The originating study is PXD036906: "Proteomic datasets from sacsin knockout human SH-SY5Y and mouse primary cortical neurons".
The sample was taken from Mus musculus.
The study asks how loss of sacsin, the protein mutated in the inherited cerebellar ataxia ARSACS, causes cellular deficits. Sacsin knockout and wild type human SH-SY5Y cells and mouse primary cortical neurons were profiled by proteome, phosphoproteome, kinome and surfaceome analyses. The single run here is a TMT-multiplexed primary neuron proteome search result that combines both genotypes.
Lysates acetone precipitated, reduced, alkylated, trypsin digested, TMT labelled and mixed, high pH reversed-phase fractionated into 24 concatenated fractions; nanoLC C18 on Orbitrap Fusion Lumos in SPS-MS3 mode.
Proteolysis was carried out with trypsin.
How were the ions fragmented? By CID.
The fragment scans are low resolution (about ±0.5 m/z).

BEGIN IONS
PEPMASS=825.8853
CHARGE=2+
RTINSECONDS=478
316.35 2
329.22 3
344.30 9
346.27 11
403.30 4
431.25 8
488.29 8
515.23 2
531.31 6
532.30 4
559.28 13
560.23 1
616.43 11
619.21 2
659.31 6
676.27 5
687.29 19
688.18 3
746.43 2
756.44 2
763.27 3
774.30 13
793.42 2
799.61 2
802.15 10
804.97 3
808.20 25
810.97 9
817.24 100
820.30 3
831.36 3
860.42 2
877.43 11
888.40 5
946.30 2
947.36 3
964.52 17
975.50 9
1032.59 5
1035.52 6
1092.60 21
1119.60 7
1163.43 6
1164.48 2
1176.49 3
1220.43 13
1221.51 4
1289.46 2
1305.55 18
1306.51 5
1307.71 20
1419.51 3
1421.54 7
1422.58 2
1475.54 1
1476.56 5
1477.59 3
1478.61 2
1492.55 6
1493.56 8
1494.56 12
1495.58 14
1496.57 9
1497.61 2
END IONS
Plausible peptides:
- (tmt)-NSGAGASGGSGSGENGR 99%
Precursor error: +0.2 ppm
Matched intensity: 75%
Bonds covered: 16 of 16
Protein match: Glutamate receptor 1 (Gria1, P23818)
Residues: 862-878
Species: Mus musculus
Precursor neutral mass: 1649.756 Da
Annotated peaks:
  817.24 p-H2O^2
  1092.60 y13
  1307.71 y16
  687.29 b6
  1305.55 b14
  964.52 y11
  559.28 b4
  774.30 b7
  1220.43 y15
  877.43 y10
  616.43 b5
  346.27 y3
  344.30 b1
  975.50 b10
  431.25 b2
  488.29 b3
  1119.60 b12
  531.31 a4
  1035.52 y12
  1163.43 y14
  888.40 b9
  1032.59 b11
  676.27 y7
  1306.51 b14 13C
  1476.56 b16
  403.30 a2
  1221.51 y15 13C
  831.36 b8
  1477.59 b16 13C
  763.27 y8
  820.30 y9
  688.18 b6 13C
  1419.51 b15
  329.22 y3-NH3
  1176.49 b13
  619.21 y6
  316.35 a1
  1164.48 y14 13C
  756.44 b7-H2O
  515.23 y5-NH3
  560.23 b4 13C